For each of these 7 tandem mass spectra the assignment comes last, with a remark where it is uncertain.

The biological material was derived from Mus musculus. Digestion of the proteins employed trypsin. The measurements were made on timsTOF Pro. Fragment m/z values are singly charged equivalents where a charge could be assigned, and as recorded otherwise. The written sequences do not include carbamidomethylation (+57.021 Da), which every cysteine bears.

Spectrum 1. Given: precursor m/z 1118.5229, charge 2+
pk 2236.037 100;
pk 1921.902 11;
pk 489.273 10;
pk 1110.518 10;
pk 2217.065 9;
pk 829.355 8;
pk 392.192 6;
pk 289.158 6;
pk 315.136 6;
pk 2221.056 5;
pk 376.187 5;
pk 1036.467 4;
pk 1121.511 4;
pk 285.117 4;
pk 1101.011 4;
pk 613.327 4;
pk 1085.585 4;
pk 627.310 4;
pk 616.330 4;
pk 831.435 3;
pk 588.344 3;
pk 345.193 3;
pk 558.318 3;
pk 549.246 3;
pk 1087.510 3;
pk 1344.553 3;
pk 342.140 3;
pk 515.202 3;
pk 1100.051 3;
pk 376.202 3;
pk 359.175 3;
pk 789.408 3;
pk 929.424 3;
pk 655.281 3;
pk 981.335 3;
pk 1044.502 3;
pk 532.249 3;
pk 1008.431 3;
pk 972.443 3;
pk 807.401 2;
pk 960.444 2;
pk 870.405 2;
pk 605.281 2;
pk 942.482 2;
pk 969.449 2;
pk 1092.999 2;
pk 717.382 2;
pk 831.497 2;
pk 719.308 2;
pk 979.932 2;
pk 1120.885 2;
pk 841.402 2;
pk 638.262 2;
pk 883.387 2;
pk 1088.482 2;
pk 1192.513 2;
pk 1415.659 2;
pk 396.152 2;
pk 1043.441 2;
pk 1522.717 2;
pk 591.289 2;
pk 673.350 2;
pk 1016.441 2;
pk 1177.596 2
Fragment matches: 289.158 [y2], 359.175 [y3-NH3], 376.187 [y3], 489.273 [y4], 588.344 [y5], 717.382 [y6], 829.355 [b8-NH3], 831.435 [y7], 929.424 [b9-H2O], 1043.441 [b10-H2O], 1192.513 [b11], 1921.902 [y18], 2236.037 [p]
Ranked matches: {"WQTGSGTQTNMNVNEVISNR": "90%"}
Explained intensity: 49%
Taxon: Mus musculus

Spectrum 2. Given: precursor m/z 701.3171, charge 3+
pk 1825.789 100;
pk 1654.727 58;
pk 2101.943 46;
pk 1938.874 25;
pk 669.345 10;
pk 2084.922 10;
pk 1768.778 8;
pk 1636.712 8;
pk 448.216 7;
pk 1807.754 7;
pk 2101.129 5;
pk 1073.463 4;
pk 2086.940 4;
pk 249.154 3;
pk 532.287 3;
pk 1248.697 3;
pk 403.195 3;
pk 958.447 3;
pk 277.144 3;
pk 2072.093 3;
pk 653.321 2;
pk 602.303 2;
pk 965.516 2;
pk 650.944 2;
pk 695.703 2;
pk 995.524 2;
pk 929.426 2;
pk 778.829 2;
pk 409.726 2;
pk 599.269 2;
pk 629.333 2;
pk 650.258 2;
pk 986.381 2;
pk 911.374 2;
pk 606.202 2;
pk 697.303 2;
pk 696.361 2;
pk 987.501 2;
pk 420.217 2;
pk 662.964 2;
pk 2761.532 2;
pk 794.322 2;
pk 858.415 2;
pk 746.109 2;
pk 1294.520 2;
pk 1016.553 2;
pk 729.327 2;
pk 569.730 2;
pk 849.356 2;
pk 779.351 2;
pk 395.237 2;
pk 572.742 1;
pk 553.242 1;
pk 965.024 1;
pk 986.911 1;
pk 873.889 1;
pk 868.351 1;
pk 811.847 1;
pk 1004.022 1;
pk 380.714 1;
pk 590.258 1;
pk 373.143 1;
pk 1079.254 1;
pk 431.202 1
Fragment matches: 448.216 [b4], 532.287 [y4], 590.258 [y15³⁺], 669.345 [y5], 779.351 [y13²⁺], 958.447 [y8], 1073.463 [y9], 1636.712 [y14-H2O], 1654.727 [y14], 1768.778 [y15], 1807.754 [y16-H2O], 1825.789 [y16], 1938.874 [y17], 2101.943 [p]
Ranked matches: {"YLGNPAEFHDSSDHHTFK": "99%"}
Explained intensity: 72%
Taxon: Mus musculus

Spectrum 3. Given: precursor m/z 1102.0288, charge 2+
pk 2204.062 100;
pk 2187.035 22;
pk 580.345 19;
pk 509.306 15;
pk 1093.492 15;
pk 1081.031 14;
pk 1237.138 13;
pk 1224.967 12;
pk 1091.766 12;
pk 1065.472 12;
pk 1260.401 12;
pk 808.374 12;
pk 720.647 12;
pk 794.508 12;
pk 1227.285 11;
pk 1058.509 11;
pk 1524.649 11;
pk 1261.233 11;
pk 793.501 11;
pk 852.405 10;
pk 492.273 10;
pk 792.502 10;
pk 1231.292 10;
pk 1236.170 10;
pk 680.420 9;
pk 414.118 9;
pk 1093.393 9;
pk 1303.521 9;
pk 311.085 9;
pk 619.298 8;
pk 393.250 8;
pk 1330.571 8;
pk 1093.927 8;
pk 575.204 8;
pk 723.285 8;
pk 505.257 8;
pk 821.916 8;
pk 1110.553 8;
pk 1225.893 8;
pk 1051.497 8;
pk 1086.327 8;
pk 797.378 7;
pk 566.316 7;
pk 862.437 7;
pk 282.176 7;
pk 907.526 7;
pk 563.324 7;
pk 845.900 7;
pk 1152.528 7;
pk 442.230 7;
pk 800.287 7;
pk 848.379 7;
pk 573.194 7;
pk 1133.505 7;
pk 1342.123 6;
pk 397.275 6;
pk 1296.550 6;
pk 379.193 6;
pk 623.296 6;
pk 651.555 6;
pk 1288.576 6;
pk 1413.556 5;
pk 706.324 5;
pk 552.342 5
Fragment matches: 282.176 [b3], 379.193 [b4-NH3], 492.273 [b5-NH3], 505.257 [y4], 509.306 [b5], 563.324 [b6-NH3], 580.345 [b6], 706.324 [y6], 792.502 [b8], 907.526 [b9], 1065.472 [y9], 1296.550 [y11], 1524.649 [y13]
Ranked matches: {"PALNLAVLDCAEETNSAVCR": "90%"}
Explained intensity: 18%
Taxon: Mus musculus

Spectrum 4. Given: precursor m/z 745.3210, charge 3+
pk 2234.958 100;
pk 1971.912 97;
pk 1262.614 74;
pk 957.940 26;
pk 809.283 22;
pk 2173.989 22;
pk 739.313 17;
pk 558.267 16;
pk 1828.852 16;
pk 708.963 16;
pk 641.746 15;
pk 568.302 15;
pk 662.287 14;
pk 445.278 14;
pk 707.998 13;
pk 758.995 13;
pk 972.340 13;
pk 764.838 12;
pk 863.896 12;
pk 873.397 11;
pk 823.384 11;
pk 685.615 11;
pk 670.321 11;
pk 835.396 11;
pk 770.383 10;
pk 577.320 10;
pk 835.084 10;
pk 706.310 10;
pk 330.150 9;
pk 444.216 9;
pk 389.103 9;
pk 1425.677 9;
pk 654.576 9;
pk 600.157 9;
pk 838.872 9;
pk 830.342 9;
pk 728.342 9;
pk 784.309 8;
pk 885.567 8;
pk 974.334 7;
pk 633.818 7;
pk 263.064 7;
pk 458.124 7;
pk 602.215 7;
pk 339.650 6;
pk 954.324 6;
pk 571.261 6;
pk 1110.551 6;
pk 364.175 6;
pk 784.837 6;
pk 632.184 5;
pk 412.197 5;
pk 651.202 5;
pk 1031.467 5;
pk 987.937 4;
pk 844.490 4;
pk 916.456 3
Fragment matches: 339.650 [y6-NH3²⁺], 412.197 [y7²⁺], 444.216 [y4], 558.267 [y5], 739.313 [p-H2O³⁺], 809.283 [b7], 823.384 [y7], 830.342 [b14-NH3²⁺], 838.872 [b14²⁺], 954.324 [b8-H2O], 957.940 [y16²⁺], 972.340 [b8], 1262.614 [y11], 1425.677 [y12], 1971.912 [y17]
Ranked matches: {"DM[+15.9949]GSCEIYPQTIQHNPN[+0.9840]GR": "70%", "none of these": "30%"}

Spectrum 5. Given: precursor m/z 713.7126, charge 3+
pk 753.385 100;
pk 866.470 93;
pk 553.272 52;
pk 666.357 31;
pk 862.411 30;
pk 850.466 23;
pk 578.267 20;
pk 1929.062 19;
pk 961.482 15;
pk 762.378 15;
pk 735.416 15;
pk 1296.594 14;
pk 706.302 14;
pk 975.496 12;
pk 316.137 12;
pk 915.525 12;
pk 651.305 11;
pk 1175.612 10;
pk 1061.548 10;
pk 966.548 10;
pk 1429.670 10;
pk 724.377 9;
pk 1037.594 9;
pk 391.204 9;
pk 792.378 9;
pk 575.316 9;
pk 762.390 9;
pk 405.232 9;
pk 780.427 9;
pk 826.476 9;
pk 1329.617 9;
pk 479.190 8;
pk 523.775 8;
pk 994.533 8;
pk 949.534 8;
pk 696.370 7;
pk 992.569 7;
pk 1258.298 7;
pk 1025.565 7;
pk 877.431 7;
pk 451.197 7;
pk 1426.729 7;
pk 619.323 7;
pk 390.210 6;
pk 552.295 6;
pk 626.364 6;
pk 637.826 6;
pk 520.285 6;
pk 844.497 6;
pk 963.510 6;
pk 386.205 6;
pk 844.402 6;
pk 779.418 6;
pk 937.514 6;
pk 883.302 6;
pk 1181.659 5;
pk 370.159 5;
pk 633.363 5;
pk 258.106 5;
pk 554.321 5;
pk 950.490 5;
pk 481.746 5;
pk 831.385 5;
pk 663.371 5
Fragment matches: 390.210 [y4], 553.272 [y5], 578.267 [internal-PAM[+15.9949]YV], 666.357 [y6], 753.385 [y7], 844.402 [b8-H2O], 862.411 [b8], 866.470 [y8], 963.510 [y18²⁺], 975.496 [b9]
Ranked matches: {"NVPAM[+15.9949]YVAIQAVLSLYASGR": "65%", "NVP[+15.9949]AMYVAIQAVLSLYASGR": "25%"}
Same sequence; the site is what is uncertain.

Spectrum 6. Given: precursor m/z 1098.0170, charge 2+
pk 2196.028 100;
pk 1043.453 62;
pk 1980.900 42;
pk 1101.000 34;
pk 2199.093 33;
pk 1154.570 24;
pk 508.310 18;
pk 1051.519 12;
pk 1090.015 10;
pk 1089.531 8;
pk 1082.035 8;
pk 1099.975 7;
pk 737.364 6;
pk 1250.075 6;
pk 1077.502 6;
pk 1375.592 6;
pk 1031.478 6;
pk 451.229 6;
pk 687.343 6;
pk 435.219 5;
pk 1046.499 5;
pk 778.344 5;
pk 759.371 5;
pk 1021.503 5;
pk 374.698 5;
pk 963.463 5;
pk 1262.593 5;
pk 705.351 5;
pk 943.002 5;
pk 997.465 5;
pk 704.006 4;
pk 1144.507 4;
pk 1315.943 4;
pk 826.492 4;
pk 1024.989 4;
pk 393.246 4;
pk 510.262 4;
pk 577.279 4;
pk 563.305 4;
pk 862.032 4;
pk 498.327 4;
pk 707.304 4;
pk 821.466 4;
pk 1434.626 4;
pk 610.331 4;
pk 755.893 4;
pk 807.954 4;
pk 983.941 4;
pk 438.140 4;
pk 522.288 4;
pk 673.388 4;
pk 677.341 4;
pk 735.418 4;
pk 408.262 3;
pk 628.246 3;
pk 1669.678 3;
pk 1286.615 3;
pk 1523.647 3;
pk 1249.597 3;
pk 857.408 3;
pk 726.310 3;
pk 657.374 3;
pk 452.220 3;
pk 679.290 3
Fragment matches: 508.310 [b5-H2O], 673.388 [b6], 679.290 [y12-H2O²⁺], 1043.453 [y9], 1051.519 [b9], 1144.507 [y10], 1375.592 [y12], 1669.678 [y14], 1980.900 [y17]
Ranked matches: {"LTPTIFFCATPPDDGNLCR": "70%", "none of these": "30%"}

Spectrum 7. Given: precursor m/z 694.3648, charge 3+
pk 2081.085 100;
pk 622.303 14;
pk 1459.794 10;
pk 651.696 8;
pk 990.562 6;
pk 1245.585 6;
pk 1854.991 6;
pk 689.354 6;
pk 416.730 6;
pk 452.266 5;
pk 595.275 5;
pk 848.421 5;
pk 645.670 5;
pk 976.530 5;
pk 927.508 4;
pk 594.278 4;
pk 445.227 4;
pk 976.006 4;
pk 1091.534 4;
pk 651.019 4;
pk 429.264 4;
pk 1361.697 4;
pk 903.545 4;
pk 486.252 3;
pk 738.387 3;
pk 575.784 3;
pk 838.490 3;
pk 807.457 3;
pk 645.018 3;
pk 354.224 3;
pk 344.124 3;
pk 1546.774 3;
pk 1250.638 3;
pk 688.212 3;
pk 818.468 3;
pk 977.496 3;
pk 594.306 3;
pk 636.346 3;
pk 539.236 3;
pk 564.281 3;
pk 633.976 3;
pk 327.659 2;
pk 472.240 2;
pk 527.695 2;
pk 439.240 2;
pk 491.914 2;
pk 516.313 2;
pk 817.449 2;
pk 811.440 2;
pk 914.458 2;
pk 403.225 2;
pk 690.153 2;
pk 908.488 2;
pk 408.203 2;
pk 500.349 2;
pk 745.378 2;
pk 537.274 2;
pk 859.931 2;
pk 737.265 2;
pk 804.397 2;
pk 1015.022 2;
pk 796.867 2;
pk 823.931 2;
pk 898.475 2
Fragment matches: 416.730 [b7²⁺], 445.227 [b8²⁺], 452.266 [y8²⁺], 622.303 [b5], 745.378 [b14²⁺], 903.545 [y8], 990.562 [y9], 1091.534 [b10], 1459.794 [y14], 1546.774 [b15], 2081.085 [p]
Ranked matches: {"M[+15.9949]E[-18.0106]LLHPLGSDSPITGFLQK": "35%", "none of these": "65%"}